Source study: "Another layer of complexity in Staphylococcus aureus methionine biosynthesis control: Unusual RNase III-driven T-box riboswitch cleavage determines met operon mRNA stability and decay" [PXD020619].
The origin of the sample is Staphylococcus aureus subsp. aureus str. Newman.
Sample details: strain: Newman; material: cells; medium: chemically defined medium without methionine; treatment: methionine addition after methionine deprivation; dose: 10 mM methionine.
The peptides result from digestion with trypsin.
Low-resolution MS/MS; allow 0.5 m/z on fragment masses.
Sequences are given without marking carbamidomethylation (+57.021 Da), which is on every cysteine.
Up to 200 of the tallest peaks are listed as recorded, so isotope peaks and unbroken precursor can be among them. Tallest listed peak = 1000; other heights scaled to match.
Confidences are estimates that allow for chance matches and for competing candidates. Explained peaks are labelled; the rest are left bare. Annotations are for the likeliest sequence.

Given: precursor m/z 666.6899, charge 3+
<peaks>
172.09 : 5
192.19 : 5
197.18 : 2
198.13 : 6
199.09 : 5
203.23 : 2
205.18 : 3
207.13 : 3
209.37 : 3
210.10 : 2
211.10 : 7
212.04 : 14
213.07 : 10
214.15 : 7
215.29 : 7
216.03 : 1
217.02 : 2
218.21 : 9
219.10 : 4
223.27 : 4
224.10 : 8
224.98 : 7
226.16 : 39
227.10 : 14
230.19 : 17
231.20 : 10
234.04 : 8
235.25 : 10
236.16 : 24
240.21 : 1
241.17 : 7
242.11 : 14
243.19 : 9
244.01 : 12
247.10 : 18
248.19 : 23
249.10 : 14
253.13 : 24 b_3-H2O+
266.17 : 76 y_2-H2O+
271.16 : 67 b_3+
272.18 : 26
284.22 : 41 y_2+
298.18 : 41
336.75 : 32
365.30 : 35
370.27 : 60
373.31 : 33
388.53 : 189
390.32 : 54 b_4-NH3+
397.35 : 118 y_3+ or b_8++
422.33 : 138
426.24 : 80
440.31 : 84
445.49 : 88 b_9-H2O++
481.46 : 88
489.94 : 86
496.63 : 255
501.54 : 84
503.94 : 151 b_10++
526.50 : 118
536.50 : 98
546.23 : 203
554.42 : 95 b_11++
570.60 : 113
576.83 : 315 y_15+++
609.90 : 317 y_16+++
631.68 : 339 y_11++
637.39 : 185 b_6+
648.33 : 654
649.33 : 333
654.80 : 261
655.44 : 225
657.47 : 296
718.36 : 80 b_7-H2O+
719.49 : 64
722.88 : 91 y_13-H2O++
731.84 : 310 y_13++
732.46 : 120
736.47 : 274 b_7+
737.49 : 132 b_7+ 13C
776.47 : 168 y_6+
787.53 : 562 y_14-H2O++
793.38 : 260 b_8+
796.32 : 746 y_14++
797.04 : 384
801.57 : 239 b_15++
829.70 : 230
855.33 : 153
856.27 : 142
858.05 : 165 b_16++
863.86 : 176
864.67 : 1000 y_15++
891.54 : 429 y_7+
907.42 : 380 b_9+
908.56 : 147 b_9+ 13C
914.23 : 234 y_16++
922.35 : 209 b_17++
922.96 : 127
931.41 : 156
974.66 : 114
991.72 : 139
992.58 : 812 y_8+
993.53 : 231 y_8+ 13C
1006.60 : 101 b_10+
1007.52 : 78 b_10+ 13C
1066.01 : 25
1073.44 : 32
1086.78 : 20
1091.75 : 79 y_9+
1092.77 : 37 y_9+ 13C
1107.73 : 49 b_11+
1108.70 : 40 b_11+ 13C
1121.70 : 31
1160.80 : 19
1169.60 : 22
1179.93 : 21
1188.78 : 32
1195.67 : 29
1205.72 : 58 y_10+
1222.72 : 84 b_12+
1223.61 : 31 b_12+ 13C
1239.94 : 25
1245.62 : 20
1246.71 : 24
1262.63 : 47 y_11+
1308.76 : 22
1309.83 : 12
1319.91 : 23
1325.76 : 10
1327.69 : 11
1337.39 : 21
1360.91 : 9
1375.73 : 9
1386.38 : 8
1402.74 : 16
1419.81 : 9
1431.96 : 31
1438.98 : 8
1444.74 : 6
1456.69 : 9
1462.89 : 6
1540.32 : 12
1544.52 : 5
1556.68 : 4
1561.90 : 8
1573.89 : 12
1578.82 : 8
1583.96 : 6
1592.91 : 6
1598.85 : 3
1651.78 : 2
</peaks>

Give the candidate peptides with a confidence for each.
{"GNVK[+8.0142]ETVGNVTDNK[+8.0142]ELEK[+8.0142]": "near certain"}

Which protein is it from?
UPF0337 protein SAV1625 (SAV1625, Q99TM4), residues 12 to 29.

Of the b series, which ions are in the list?
b3, b6, b7, b8, b9, b10, b11, b12, b15, b16 and b17.

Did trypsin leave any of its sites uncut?
Missed cleavages: none.

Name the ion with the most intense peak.
Ion y_15++ is the peak at m/z 864.67: the last 15 residues (KETVGNVTDNKELEK), charge 2+.